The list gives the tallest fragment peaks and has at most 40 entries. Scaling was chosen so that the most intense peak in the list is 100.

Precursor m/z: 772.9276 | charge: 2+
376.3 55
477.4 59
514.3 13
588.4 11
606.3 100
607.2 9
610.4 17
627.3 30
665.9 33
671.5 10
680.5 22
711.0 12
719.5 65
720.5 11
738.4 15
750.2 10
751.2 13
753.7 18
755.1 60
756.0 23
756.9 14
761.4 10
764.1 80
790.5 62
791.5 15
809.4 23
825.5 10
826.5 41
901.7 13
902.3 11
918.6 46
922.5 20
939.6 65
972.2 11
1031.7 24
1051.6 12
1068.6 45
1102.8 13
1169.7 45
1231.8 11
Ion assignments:
376.3  y1+
477.4  y2+
606.3  y3+
719.5  y4+
790.5  y5+
918.6  y6+
1031.7  y7+
1102.8  y8+
1231.8  y9+
680.5  y10++
514.3  b5+
627.3  b6+
826.5  b8+
939.6  b9+
1068.6  b10+
1169.7  b11+
588.4  y3-H2O+
671.5  y10-H2O++
610.4  b6-NH3+
738.4  b7-NH3+
809.4  b8-NH3+
922.5  b9-NH3+
1051.6  b10-NH3+
764.1  prec-H2O++
607.2  y3+ 13C
720.5  y4+ 13C
791.5  y5+ 13C
Best hit: NAQEALQAIETK[+229.1629]
Match probability: 0.99
PTMs: a TMT 6/10/11-plex tag on K12; Calculated monoisotopic mass: 1543.8409 Da; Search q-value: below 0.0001; Protein match: Exportin-T (XPOT, O43592); Taxon: Homo sapiens

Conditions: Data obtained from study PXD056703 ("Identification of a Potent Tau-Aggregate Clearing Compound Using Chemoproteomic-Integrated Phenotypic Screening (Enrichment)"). The sample was sourced from Homo sapiens. Conditions of this sample: strain: SH-SY5Y; material: cell lysate; extract: streptavidin enrichment of probe-labelled proteins. Proteins were cut into peptides with trypsin. The mass spectrometer used was Orbitrap Fusion Lumos, with CID as the fragmentation method. Fragment m/z values are accurate only to about 0.5.